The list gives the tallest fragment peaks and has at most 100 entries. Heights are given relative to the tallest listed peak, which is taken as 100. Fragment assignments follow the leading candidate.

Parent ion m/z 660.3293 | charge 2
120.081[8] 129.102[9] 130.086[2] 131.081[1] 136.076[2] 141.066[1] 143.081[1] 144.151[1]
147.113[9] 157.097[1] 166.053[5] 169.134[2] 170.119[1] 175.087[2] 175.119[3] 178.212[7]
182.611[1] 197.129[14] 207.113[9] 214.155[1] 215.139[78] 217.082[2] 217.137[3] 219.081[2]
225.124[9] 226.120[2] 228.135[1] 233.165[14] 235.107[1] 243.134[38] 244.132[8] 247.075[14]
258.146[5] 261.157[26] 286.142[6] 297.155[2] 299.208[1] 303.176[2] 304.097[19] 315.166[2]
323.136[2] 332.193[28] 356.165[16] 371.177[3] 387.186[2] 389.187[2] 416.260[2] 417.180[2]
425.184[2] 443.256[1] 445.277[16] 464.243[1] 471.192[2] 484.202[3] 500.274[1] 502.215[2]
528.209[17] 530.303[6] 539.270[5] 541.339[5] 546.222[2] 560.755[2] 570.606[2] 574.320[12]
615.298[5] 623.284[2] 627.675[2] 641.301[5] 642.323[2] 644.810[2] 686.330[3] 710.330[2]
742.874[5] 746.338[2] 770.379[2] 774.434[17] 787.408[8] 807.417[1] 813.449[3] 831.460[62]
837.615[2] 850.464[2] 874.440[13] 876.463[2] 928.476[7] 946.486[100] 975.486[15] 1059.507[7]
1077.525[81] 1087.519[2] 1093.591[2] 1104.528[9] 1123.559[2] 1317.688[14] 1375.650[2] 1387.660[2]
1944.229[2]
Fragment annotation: 129.10 y1-18, 130.09 y1-17, 147.11 y1, 215.14 a2, 217.08 int SE, 219.08 int MD-28, 225.12 b2-18, 243.13 b2, 244.13 y2-17, 247.08 int MD, 258.15 int GLS, 261.16 y2, 286.14 int DGL, 304.10 int MDG, 315.17 y3-17, 332.19 y3, 356.17 b3-18, 387.19 int GLSE, 417.18 int LMDG, 445.28 y4, 471.19 b4-18, 528.21 b5-18, 539.27 y10^2, 546.22 b5, 574.32 y5, 641.30 b6-18, 746.34 b7, 774.43 y7, 813.45 y8-18, 831.46 y8, 928.48 y9-18, 946.49 y9, 1059.51 b10, 1077.53 y10
Top candidate: ELMDGLSEIANK
Estimated probability: 99%
Other candidates: none
Mods: none | Calculated mass: 1318.6439 Da | Precursor error: +0.1 ppm | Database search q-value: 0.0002 | Stretches of unproven order: E1-L2, L6-S7

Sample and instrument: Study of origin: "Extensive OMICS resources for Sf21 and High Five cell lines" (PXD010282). Organisms in this study: Spodoptera frugiperda and Trichoplusia ni. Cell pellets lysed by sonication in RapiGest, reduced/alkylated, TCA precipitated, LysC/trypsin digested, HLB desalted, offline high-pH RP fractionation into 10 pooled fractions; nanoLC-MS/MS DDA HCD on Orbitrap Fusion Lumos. Sample conditions: strain: High Five; material: cells; extract: tryptic peptides, high pH reversed-phase prefractionated; method: MaxQuant Andromeda peak list, HCD FTMS. enzyme=trypsin. Where isotope peaks gave a fragment's charge, it was converted to its singly charged m/z.